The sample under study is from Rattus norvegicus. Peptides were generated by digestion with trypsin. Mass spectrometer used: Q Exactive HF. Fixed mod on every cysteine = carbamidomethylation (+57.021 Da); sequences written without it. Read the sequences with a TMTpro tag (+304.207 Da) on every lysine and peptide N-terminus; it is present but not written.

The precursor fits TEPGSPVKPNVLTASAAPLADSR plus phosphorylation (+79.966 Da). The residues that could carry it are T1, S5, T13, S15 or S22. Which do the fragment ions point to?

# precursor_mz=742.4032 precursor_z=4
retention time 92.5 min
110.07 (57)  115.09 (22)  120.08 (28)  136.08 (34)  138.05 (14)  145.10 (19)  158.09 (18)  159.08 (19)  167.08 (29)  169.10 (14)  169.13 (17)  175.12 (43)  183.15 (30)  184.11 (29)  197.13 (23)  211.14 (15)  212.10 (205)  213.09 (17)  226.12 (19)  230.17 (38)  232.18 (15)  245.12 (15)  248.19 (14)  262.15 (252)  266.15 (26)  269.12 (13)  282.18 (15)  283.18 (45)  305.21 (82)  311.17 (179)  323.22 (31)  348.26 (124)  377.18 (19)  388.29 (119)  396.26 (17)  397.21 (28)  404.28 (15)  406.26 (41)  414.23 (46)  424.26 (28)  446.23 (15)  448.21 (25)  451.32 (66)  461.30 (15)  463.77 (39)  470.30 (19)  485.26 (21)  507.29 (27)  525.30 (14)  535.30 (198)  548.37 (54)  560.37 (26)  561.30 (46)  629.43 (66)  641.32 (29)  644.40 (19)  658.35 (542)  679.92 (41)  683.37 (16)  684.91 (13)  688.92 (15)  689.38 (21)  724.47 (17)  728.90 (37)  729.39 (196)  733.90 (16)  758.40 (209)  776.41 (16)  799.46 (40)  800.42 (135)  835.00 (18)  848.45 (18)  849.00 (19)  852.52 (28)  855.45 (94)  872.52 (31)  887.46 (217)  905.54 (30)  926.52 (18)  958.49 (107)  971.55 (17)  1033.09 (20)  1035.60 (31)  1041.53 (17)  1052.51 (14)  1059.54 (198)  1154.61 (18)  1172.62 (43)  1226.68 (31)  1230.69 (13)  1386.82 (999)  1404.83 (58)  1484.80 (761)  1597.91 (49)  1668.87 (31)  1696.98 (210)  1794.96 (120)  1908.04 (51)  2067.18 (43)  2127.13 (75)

The modified residue is S5: TEPGS[Phospho]PVKPNVLTASAAPLADSR. On the basis of b1 at 406.26, b2 at 535.30 and b4 at 689.38, the site that fits is S5, not T1. When tested against y11 at 1059.54, b8 at 1484.80 and b11 at 1794.96, the placement at S5 holds and the placement at T13 does not. Supporting ion data: y9 at 887.46, y11 at 1059.54 and b8 at 1484.80. Fit: S5, not S15.

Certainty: secure
Assignments:
m/z 158.09: y1-NH3
m/z 159.08: internal AS
m/z 169.10: internal AP
m/z 169.13: internal PV-CO
m/z 175.12: y1
m/z 183.15: internal PL-CO
m/z 184.11: internal PN-CO
m/z 197.13: internal PV
m/z 211.14: internal PL
m/z 212.10: internal PN
m/z 245.12: y2-NH3
m/z 262.15: y2
m/z 282.18: internal APL
m/z 305.21: intact tag
m/z 311.17: internal PNV
m/z 377.18: y3
m/z 397.21: internal PLAD
m/z 406.26: b1
m/z 424.26: internal PNVL
m/z 448.21: y4
m/z 525.30: internal PNVLT
m/z 535.30: b2
m/z 561.30: y5
m/z 629.43: internal PVK
m/z 641.32: y6-NH3
m/z 644.40: internal KPN
m/z 658.35: y6
m/z 689.38: b4
m/z 729.39: y7
m/z 733.90: b8-H2O 2+
m/z 758.40: b5-H3PO4
m/z 799.46: b10-H3PO4 2+
m/z 800.42: y8
m/z 848.45: b10 2+
m/z 849.00: b11-H3PO4 2+
m/z 855.45: b6-H3PO4
m/z 887.46: y9
m/z 905.54: b12-H3PO4 2+
m/z 958.49: y10
m/z 1041.53: y11-H2O
m/z 1052.51: b7
m/z 1059.54: y11
m/z 1154.61: y12-H2O
m/z 1172.62: y12
m/z 1386.82: b8-H3PO4
m/z 1484.80: b8
m/z 1597.91: b10-H3PO4
m/z 1696.98: b11-H3PO4
m/z 1794.96: b11
m/z 1908.04: b12